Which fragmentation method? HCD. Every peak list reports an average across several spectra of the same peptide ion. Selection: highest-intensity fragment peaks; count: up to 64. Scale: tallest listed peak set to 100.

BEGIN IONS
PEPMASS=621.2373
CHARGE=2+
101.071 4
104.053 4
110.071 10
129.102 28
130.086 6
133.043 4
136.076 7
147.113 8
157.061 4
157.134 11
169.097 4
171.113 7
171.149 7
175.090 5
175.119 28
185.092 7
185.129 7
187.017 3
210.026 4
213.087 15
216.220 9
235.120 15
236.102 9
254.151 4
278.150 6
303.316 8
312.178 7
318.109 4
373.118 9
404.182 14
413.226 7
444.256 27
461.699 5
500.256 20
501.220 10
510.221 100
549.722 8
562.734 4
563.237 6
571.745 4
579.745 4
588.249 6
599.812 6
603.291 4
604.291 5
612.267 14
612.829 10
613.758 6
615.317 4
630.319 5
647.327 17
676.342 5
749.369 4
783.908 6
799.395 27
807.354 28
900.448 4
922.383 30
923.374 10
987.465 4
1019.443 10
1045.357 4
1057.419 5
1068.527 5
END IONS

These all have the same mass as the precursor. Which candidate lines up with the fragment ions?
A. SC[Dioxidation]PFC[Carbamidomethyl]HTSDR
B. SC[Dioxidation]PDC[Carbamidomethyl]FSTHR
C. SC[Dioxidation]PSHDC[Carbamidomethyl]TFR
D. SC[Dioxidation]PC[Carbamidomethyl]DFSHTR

Answer: B
b and y ions matched in the spectrum: 5 for A, 11 for B, 5 for C and 8 for D.

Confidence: 99%
Ion assignments: 110.071 is imm(H); 133.043 is imm(C(cam)); 175.119 is y(1); 185.092 is int(PD-CO); 213.087 is int(PD); 312.178 is y(2); 373.118 is int(PDC[Carbamidomethyl]); 404.182 is y(6)^2+; 413.226 is y(3); 461.699 is y(7)^2+; 500.256 is y(4); 501.220 is y(8)-H2O^2+; 510.221 is y(8)^2+; 647.327 is y(5); 807.354 is y(6); 922.383 is y(7); 923.374 is y(7) isotope; 1019.443 is y(8)